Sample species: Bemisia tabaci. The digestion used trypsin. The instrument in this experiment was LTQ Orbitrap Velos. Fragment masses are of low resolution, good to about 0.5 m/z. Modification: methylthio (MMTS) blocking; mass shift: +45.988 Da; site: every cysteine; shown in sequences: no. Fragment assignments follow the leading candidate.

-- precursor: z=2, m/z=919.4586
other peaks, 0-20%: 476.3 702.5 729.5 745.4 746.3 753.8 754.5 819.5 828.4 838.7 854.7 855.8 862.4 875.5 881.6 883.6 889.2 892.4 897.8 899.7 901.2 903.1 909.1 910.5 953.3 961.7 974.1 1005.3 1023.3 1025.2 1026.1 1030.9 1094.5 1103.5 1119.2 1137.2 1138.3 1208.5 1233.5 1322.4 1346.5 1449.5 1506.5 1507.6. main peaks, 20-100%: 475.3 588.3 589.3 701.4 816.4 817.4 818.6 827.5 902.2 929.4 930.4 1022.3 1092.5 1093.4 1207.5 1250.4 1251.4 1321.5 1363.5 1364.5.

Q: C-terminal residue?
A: Residue: arginine (R).

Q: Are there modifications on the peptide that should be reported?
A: Nope.

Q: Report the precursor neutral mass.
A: 1836.903 Da, obtained as 2 × (m/z − 1.00728).

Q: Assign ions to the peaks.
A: 475.3 y4; 476.3 y4 isotope; 588.3 y5; 589.3 y5 isotope; 701.4 y6; 702.5 y6 isotope; 746.3 b7; 753.8 y13++; 816.4 y7; 817.4 y7 isotope; 827.5 y14++; 909.1 b8; 910.5 precursor-H2O++; 929.4 y8; 930.4 y8 isotope; 1005.3 b9-NH3; 1022.3 b9; 1023.3 b9 isotope; 1092.5 y9; 1093.4 y9 isotope; 1207.5 y10; 1208.5 y10 isotope; 1233.5 b11-NH3; 1250.4 b11; 1251.4 b11 isotope; 1321.5 y11; 1322.4 y11 isotope; 1346.5 b12-NH3; 1363.5 b12; 1364.5 b12 isotope; 1449.5 y12; 1506.5 y13; 1507.6 y13 isotope

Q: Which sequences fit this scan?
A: ALFGQNDYIDILGNER
How sure: high, 99%

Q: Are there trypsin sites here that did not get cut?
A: None were missed.

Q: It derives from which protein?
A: Large ribosomal subunit protein mL51 (BEMITA_LOCUS4326, A0A9P0A802), residues 77 to 92.

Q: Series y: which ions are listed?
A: y4, y5, y6, y7, y8, y9, y10, y11, y12, y13 and y14.